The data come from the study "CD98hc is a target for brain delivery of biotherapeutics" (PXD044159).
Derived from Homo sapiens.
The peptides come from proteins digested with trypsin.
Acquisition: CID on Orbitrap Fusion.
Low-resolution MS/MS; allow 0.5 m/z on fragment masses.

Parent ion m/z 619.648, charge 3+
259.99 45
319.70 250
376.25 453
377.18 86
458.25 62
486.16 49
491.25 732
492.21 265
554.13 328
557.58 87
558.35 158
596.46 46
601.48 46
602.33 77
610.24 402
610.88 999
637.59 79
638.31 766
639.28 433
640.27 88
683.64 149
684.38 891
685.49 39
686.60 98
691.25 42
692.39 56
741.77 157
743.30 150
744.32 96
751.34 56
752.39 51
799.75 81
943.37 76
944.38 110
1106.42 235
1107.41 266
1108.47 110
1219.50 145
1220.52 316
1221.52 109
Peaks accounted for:
ion	m/z
y3	638.31
y2	491.25
y1	376.25
b12++	610.24
b11++	554.13
y2 13C	492.21
y3++	319.70
b11	1106.42
b14++ or y11-H2O++	741.77
b8	743.30
b13++	683.64
b12	1219.50
y10++	686.60
y7++	557.58
y1 13C	377.18
y12++	799.75
b10	943.37
b5	486.16
b3	259.99
Proposed sequence: MGAPESGLAEYLFDK[TMT6plex]
Confidence in the match: confident
PTMs: a TMT 6/10/11-plex tag on K15
Molecular formula: C81[13C]4H130N17[15N]O26S
Share of listed intensity explained: 52%
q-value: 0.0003
Species: Homo sapiens